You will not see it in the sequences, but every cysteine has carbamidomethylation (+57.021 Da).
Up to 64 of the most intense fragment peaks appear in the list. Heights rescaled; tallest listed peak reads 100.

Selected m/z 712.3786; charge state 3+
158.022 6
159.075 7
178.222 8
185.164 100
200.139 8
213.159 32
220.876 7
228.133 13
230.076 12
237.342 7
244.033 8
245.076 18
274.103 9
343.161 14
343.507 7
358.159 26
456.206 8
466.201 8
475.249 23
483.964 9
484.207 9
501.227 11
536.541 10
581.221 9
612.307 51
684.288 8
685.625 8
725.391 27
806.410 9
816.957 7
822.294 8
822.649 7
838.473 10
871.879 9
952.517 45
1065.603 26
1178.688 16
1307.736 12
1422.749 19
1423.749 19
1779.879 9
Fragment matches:
475.249  y4
612.307  y5 +H
725.391  y6 +L
838.473  y7 +L
952.517  y8 +N
1065.603  y9 +I
1178.688  y10 +L
1307.736  y11 +E
1422.749  y12 +D
213.159  b2 +LV
200.139  y2-H2O
185.164  a2
159.075  int(SA)
228.133  int(NL)
230.076  int(DN)
245.076  int(DE)
274.103  int(SAD)
343.161  int(DNL)
358.159  int(LDE)
466.201  int(HNE(+14.02)A)
1423.749  y12 iso1
Best match: LVSADNLDELINLLHNE(+14.02)AK
Certainty: 0.85
PTMs: methylation on E17; Theoretical neutral mass: 2134.1270 Da; Precursor mass error: -6.1 ppm; Share of listed intensity explained: 75%; Source protein: Electron transfer flavoprotein subunit beta (Fjoh_1474, A5FJW1); Location: 228-246; Residues whose order the peaks leave open: L1-V2, S3-L7, N16-K19

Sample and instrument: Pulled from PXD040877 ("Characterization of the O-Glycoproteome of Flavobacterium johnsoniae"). The sample was obtained from Flavobacterium johnsoniae UW101. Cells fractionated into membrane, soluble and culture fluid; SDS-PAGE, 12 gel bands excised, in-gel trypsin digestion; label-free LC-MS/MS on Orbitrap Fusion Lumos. Conditions of this sample: strain: UW101; material: soluble fraction; extract: SDS-PAGE gel bands, trypsin digest. Proteins were cut into peptides with trypsin. Instrument for these spectra: Orbitrap Fusion Lumos.